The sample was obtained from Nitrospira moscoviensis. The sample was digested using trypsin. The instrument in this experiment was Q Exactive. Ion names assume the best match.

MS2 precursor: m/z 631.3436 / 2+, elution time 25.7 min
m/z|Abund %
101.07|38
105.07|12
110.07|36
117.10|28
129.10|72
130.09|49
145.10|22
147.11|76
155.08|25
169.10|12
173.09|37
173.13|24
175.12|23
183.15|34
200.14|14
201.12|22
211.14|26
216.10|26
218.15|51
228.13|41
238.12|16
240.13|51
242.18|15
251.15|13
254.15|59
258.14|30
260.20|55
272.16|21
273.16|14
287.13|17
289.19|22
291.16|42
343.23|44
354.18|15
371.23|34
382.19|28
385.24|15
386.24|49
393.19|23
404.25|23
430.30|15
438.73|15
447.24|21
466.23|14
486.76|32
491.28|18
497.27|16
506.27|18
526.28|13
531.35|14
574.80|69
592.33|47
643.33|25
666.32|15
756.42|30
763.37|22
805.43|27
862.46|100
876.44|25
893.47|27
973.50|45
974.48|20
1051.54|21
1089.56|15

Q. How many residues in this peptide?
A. Number of residues: 12.

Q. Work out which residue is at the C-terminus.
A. That is lysine (K).

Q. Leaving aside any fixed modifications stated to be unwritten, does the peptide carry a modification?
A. The answer is no.

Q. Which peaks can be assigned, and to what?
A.
y1 +K 147.11
y2 +A 218.15
y3 +A 289.19
y4 +P 386.24
y6 +EQ 643.33
y7 +L 756.42
y8 +H 893.47
y8++ 447.24
y10 +SA 1051.54
y10++ 526.28
y11++ +P 574.80
b2 +LP 211.14
b5 +SAH 506.27
b8 +LEQ 876.44
b8++ 438.73
b9 +P 973.50
y1-H2O 129.10
y1-NH3 130.09
y2-H2O 200.14
y2-NH3 201.12
y3-NH3 272.16
y5-NH3 497.27
a2 183.15
int. PAA 240.13
int. PSAH 393.19
immonium Q 101.07
immonium H 110.07

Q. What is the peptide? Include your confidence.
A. LPSAHLEQPAAK, probability 99%
Likely co-fragmented peptide: ATVQGGGVTSLGSK [z=2] - b2 173.09, y3 291.16, y4 404.25, y5 491.28, y6 592.33, y10 862.46